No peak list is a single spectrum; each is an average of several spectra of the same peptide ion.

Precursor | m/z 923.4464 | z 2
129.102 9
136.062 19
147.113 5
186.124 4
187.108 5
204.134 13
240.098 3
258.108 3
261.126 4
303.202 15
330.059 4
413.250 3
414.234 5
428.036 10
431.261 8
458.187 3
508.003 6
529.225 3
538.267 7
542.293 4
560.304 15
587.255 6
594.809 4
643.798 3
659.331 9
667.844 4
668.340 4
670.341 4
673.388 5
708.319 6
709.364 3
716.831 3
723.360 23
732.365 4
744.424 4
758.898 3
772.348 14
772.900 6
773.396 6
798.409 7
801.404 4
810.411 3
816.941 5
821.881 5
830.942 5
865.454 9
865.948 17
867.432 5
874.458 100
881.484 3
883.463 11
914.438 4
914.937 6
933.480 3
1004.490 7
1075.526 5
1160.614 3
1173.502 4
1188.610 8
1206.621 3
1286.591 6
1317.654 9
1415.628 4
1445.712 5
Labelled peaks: 147.113 y1 +K, 204.134 y2 +G, 303.202 y3 +V, 431.261 y4 +Q, 560.304 y5 +E, 673.388 y6 +I, 744.424 y7 +A, 881.484 y8 +H, 1317.654 y11 +IRS(+79.97), 659.331 y11^2, 458.187 b4, 529.225 b5 +A, 798.409 b7 +IR, 1173.502 b10 +S(+79.97)HA, 587.255 b10^2, 1286.591 b11 +I, 643.798 b11^2, 1415.628 b12 +E, 708.319 b12^2, 772.348 b13^2 +Q, 821.881 b14^2 +V, 129.102 y1-18, 186.124 y2-18, 413.250 y4-18, 414.234 y4-17, 542.293 y5-18, 816.941 y15-98^2, 867.432 b8-98, 1004.490 b9-98, 1075.526 b10-98, 538.267 b10-98^2, 1188.610 b11-98, 594.809 b11-98^2, 1445.712 b13-98, 723.360 b13-98^2, 772.900 b14-98^2, 801.404 b15-98^2, 187.108 a2, 874.458 precursor-98^2, 914.438 precursor-18^2, 914.937 precursor-17^2, 240.098 EQ-18 internal, 258.108 EQ internal, 773.396 b14-98^2 13C
Likeliest peptide: DVNEAIRS(+79.97)HAIEQVGK (99%)
Modifications: phosphorylation on S8; Elemental formula: C74H125N24O29P; Cleavages seen: 11 of 15; From protein: Ketol-acid reductoisomerase (NADP(+)) (ilvC, P05793); Organism: Escherichia coli

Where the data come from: Species sampled: Escherichia coli. Acquired with HCD fragmentation.